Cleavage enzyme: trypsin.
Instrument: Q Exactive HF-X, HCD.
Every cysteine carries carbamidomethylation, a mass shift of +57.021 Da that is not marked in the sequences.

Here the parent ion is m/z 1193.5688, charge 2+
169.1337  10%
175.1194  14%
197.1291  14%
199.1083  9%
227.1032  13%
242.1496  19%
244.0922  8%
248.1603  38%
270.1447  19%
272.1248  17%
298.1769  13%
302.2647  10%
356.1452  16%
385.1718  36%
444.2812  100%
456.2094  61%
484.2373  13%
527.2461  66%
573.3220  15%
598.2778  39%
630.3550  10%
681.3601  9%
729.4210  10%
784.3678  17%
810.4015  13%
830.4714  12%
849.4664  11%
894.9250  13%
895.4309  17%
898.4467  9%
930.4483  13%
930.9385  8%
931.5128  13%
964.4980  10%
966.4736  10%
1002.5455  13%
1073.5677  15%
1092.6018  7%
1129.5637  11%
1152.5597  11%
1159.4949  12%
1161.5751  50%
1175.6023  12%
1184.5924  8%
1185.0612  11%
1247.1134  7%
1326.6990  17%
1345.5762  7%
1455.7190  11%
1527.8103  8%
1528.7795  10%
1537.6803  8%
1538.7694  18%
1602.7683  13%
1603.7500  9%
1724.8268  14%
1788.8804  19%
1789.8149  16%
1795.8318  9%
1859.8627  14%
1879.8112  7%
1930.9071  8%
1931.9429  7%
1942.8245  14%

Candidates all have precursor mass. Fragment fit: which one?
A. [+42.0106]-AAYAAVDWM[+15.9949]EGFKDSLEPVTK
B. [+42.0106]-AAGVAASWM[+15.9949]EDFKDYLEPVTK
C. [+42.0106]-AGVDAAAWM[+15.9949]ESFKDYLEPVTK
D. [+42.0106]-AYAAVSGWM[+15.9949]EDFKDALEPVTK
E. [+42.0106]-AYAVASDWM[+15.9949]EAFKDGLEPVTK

Result: C, [+42.0106]-AGVDAAAWM[+15.9949]ESFKDYLEPVTK.

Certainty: 0.99
Matched peaks: y2 = 248.16, y4 = 444.28, y5 = 573.32, y7 = 849.47, y8 = 964.50, y9 = 1092.60, y11 = 1326.70, y12 = 1455.72, y13 = 1602.77, y14 = 1788.88, y14++ = 894.93, y15 = 1859.86, y15++ = 930.45, y16 = 1930.91, b3 = 270.14, b4 = 385.17, b5 = 456.21, b6 = 527.25, b7 = 598.28, b8 = 784.37, b14 = 1537.68, b17 = 1942.82, y13-CH4SO = 1538.77, y15-CH4SO++ = 898.45, b16-H2O = 1795.83, a3 = 242.15, p-CH4SO++ = 1161.58, p-NH3++ = 1185.06, internal PV-CO = 169.13, internal PV = 197.13, internal EP-CO = 199.11, internal EP = 227.10, internal GVD = 272.12, internal PVT = 298.18, y14++ isotope = 895.43